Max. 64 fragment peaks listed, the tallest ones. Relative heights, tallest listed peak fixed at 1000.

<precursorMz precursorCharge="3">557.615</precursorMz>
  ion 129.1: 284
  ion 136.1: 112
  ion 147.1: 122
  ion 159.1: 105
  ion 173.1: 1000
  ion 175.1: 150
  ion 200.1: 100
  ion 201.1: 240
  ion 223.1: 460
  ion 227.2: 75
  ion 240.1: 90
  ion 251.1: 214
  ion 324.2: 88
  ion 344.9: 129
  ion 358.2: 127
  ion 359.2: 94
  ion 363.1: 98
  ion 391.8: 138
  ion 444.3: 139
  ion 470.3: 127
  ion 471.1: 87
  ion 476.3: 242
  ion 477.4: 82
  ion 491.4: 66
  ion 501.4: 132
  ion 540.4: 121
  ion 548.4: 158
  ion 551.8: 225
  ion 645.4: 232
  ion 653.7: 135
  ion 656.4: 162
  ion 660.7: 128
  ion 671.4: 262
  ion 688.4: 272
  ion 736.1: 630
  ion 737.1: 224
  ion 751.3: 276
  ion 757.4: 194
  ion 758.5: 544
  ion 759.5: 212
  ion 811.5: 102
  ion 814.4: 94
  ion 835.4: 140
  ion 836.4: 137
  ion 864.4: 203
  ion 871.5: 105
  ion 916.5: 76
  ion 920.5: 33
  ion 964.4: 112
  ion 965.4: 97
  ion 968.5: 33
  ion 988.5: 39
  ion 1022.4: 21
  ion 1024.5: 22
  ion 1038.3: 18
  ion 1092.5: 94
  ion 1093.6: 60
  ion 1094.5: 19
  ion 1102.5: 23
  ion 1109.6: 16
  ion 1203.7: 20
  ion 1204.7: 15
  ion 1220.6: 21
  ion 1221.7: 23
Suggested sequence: TVSYQKEFPDLSEK, 99%
Mods: none
Formula: C75H115N17O26
Calculated monoisotopic mass: 1669.8199 Da
Explained intensity: 40%
Bonds covered: 9 of 13
Neutral mass: 1669.823 Da
Fragment matches:
129.1: y1-H2O
136.1: imm Y
147.1: y1
173.1: a2
201.1: b2
344.9: y6 2+
363.1: y3
476.3: y4
477.4: y4 isotope
551.8: precursor-H2O 3+
688.4: y6
736.1: y12 2+
835.4: y7
964.4: y8
1092.5: y9
1093.6: y9 isotope
1203.7: y10-NH3
1204.7: y10-NH3 isotope
1220.6: y10

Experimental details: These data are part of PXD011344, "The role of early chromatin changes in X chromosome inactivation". organism=Mus musculus. Conditions of this sample: strain: TX1072 female embryonic stem cell line or derived clone; material: embryonic stem cell nuclear extract; extract: anti-FLAG immunoprecipitation, on-bead digest. Proteolysis: trypsin. Mass spectrometer Orbitrap Fusion, fragmentation HCD. The fragment scans are low resolution (about ±0.5 m/z).